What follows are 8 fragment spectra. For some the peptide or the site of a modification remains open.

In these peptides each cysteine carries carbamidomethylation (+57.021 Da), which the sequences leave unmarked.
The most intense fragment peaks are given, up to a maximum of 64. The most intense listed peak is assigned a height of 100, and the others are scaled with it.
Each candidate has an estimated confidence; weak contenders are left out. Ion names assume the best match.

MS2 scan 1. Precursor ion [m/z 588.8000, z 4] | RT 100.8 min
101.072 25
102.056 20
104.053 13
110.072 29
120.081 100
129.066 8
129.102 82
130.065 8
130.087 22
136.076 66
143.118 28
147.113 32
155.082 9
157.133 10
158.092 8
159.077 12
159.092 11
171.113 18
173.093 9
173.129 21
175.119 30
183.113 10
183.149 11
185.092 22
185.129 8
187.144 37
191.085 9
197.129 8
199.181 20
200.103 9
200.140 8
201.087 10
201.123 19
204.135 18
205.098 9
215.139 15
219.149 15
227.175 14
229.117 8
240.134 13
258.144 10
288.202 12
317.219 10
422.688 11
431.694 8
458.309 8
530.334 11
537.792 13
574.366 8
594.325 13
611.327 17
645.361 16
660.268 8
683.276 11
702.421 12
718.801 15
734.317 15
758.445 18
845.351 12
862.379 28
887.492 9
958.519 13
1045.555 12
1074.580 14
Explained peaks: y1 at 147.113, y2 at 204.135, y3 at 317.219, y6 at 702.421, y10 at 1074.580, y10++ at 537.792, y11++ at 611.327, b6 at 734.317, b7 at 862.379, b7++ at 431.694, y1-H2O at 129.102, y1-NH3 at 130.087, b5-NH3 at 660.268, b7-NH3 at 845.351, b7-H2O++ at 422.688, a1 at 101.072, imm(E) at 102.056, imm(F) at 120.081, imm(Y) at 136.076
Assignment: QNRYDGQVAVFGSDLQEKLGK (highly likely, 90%)
Monoisotopic mass: 2351.1870 Da
Error: -6.8 ppm
Neutral mass: 2351.171 Da

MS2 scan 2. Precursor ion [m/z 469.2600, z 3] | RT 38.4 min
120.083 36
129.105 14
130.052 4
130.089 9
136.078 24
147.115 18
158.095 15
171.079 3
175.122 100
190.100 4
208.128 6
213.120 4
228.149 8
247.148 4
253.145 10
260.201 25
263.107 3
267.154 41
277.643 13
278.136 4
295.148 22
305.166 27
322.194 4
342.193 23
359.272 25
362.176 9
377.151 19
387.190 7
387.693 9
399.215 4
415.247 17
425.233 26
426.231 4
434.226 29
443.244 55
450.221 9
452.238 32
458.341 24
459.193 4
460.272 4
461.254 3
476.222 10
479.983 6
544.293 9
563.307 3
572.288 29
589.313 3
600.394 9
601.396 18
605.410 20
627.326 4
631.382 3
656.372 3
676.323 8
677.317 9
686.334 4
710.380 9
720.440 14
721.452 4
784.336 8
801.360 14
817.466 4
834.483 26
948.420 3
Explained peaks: y1 at 147.115, y2 at 260.201, y3 at 359.272, y4 at 458.341, y5 at 605.410, y6 at 720.440, b2 at 228.149, y1-H2O at 129.105, y1-NH3 at 130.089, y7-H2O at 817.466, int(DFV) at 362.176, imm(F) at 120.083
Assignment: RATLEN[+0.9840]DFVVLK (about even, 50%); else RATLENDFVVLK as its M+1 isotope (about even, 40%)
Neutral mass: 1404.758 Da

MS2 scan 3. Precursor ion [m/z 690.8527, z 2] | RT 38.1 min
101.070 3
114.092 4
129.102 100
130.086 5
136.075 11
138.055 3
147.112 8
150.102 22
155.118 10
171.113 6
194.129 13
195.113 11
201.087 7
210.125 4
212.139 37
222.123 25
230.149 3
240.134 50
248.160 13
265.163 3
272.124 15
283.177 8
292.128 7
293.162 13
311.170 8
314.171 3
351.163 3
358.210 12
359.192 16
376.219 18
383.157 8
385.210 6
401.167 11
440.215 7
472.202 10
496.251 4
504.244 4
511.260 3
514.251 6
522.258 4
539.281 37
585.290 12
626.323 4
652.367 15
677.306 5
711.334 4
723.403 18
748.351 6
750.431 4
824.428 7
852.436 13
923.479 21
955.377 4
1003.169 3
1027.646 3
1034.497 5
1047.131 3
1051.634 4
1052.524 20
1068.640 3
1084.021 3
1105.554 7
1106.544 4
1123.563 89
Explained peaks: y1 at 147.112, y2 at 248.160, y3 at 376.219, y4 at 539.281, y5 at 652.367, y6 at 723.403, y7 at 852.436, y8 at 923.479, y9 at 1052.524, y10 at 1123.563, y1-H2O at 129.102, y1-NH3 at 130.086, y3-H2O at 358.210, y3-NH3 at 359.192, y4-NH3 at 522.258, y10-H2O at 1105.554, y10-NH3 at 1106.544, b2-H2O at 240.134, b3-H2O at 311.170, b4-H2O at 440.215, b7-H2O at 711.334, a2 at 230.149, int(AE) at 201.087, int(AEA) at 272.124, int(YQ) at 292.128, int(EAL) at 314.171, int(AEAL) at 385.210, int(AEAE) at 401.167, imm(Q) at 101.070, imm(Y) at 136.075
Assignment: [+42.0106]-SKAEAEALYQTK (almost certain, 99%)
Monoisotopic mass: 1379.6933 Da
Error: -1.7 ppm
Neutral mass: 1379.691 Da

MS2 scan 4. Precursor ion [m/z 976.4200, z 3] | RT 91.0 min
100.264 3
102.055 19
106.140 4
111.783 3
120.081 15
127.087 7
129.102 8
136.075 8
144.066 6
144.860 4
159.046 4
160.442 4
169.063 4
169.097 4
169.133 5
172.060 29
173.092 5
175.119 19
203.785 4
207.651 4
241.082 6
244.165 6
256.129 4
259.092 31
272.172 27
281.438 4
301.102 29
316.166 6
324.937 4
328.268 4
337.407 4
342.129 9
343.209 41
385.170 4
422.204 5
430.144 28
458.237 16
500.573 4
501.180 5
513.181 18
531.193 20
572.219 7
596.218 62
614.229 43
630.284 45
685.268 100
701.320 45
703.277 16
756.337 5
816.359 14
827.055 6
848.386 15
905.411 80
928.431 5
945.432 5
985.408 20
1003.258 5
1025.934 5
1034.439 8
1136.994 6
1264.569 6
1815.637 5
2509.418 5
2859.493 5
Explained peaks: y1 at 175.119, y2 at 272.172, y3 at 343.209, y4 at 458.237, y6 at 630.284, y7 at 701.320, y8 at 848.386, y9 at 905.411, y12 at 1264.569, imm(F) at 120.081
Assignment: [+43.0058]-MDDDIAALVVDNGSGM[+15.9949]CKAGFAGDDAPR (more likely than not, 70%); else [+43.0058]-M[+15.9949]DDDIAALVVDNGSGMCKAGFAGDDAPR (less likely, 20%)
Neutral mass: 2926.238 Da

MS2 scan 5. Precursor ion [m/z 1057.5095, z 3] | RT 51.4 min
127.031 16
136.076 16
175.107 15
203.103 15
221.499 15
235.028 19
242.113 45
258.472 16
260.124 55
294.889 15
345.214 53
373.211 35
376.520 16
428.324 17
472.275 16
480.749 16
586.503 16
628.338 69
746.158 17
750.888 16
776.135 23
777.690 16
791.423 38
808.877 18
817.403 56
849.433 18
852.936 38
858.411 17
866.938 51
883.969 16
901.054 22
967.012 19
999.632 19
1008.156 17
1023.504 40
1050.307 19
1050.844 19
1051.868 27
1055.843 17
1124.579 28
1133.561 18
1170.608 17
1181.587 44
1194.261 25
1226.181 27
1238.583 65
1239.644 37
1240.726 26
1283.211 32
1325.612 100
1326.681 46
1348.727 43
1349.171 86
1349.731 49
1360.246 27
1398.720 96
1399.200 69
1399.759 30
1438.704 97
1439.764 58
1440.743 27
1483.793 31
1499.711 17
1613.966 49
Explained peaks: y6 at 628.338, y9 at 1023.504, y12 at 1238.583, y13 at 1325.612, y14 at 1438.704, y16-H2O++ at 817.403, b13-NH3++ at 808.877, b14-NH3++ at 858.411, int(GTT-H2O) at 242.113, int(GTT) at 260.124, imm(Y) at 136.076
Assignment: [+42.0106]-CDIDIRKDLYANNVLSGGTTMYPGIADR (about even, 60%); else none of these (about even, 40%)
Neutral mass: 3169.507 Da

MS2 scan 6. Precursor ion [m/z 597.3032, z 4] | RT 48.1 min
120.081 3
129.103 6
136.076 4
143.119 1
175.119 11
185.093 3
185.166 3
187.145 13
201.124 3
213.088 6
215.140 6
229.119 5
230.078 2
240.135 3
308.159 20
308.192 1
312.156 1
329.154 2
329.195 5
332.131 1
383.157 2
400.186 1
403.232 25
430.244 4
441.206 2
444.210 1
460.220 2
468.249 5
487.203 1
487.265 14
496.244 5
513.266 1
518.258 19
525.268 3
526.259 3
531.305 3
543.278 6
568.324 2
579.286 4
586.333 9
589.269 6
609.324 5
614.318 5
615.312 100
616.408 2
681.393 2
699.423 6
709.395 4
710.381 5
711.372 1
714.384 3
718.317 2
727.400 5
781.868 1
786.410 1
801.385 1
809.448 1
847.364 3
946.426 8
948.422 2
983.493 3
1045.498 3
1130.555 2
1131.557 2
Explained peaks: y1 at 175.119, y3 at 403.232, y4 at 518.258, y5 at 615.312, y5++ at 308.159, y6 at 714.384, y9 at 1045.498, b2 at 215.140, b4 at 444.210, b5 at 543.278, b6 at 614.318, b7 at 727.400, b14++ at 801.385, b3-H2O at 312.156, b5-H2O at 525.268, b7-H2O at 709.395, b7-NH3 at 710.381, b8-NH3 at 809.448, a2 at 187.145, int(PD-CO) at 185.093, int(LD-CO) at 201.124, int(PD) at 213.088, int(LD) at 229.119, int(DN) at 230.078, int(MEA) at 332.131, int(DNVA) at 400.186, int(KMEA) at 460.220, int(VEEE) at 487.203
Assignment: TLDNVAIVEEEKMEAVPDVER (almost certain, 99%)
Monoisotopic mass: 2385.1734 Da
Error: +4.3 ppm
Neutral mass: 2385.184 Da

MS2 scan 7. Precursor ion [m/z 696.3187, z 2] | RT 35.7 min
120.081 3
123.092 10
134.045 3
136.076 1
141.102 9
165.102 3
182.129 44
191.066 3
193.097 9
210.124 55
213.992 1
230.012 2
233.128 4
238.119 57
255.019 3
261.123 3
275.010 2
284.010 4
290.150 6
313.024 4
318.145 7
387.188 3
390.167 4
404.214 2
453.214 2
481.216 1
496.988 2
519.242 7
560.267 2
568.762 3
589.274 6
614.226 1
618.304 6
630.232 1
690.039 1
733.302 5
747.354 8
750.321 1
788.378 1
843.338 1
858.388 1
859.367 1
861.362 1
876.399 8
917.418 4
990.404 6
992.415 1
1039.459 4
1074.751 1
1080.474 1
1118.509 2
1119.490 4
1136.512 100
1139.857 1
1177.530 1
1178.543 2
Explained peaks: y3 at 404.214, y4 at 519.242, y5 at 618.304, y6 at 747.354, y7 at 876.399, y8 at 1039.459, y9 at 1136.512, y9++ at 568.762, y3-NH3 at 387.188, y7-H2O at 858.388, y7-NH3 at 859.367, y9-H2O at 1118.509, y9-NH3 at 1119.490, b2-H2O at 238.119, int(PY-CO) at 233.128, int(PY) at 261.123, int(PYE) at 390.167, int(PYEEVD) at 733.302, imm(Y) at 136.076
Assignment: [+42.0106]-VNPYEEVDQEK (almost certain, 99%)
Monoisotopic mass: 1390.6252 Da
Error: -1.7 ppm
Neutral mass: 1390.623 Da

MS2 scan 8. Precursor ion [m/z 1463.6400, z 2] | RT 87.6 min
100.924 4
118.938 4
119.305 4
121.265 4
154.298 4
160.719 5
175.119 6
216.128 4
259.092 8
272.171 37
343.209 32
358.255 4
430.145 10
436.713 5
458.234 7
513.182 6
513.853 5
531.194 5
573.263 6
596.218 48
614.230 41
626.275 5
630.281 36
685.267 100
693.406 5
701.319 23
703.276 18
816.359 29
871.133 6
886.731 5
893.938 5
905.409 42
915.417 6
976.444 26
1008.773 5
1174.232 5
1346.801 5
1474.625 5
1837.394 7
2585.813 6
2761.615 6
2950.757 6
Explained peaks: y1 at 175.119, y2 at 272.171, y3 at 343.209, y4 at 458.234, y5 at 573.263, y6 at 630.281, y7 at 701.319, y9 at 905.409, y10 at 976.444, b14 at 1474.625
Assignment: [+42.0106]-M[+15.9949]DDDIAALVVDNGSGMCKAGFAGDDAPR (more likely than not, 65%); else [+42.0106]-MDDDIAALVVDNGSGM[+15.9949]CKAGFAGDDAPR (less likely, 25%)
Neutral mass: 2925.265 Da

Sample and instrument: This sample is of Homo sapiens origin. Digestion protease: trypsin. Fragment ions were generated by HCD.